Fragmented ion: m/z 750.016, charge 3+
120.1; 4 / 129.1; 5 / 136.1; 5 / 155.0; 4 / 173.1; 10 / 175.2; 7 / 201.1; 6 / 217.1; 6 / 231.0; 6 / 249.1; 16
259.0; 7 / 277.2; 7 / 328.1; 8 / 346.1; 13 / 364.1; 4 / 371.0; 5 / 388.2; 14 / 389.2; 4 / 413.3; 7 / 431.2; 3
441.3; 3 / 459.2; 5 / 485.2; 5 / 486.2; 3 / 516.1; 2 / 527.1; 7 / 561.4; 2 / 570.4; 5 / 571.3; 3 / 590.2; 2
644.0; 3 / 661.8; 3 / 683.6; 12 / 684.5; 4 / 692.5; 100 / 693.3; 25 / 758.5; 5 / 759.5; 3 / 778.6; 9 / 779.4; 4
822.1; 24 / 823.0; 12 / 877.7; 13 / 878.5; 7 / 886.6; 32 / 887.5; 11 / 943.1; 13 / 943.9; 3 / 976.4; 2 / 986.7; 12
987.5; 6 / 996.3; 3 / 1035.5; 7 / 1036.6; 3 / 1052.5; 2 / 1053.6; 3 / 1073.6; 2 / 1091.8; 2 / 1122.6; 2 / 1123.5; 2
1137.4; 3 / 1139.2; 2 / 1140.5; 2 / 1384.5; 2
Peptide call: EFSIESGDPFSPFAFSN(deam)GRR
Assignment confidence: good, 95%
Competing matches: none
Mods: deamidation on N17
Formula: C101H142N26O33
Share of listed intensity explained: 61%
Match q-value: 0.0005
Species: Xenopus laevis
Neutral mass: 2247.026 Da
Fragment annotation: 175.2 y1, 388.2 y3, 590.2 y5, 1052.5 y9, 570.4 y10++, 644.0 y11++, 692.5 y12++, 778.6 y14++, 822.1 y15++, 886.6 y16++, 943.1 y17++, 986.7 y18++, 277.2 b2, 364.1 b3, 485.2 y4-H2O, 1035.5 y9-NH3, 683.6 y12-H2O++, 877.7 y16-H2O++, 346.1 b3-H2O, 459.2 b4-H2O, 249.1 a2, 120.1 imm. F, 389.2 y3 isotope, 1036.6 y9-NH3 isotope

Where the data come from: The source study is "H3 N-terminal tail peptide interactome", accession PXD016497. The sample analysed here came from Xenopus laevis. The sample: material: egg extract; extract: biotinylated H3.3 N-terminal tail peptide pull-down, streptavidin beads. Digestion protease: trypsin. Mass spectrometer: Orbitrap Fusion. Fragmentation method: HCD. Fragments were measured at unit resolution, so match them within 0.5 m/z.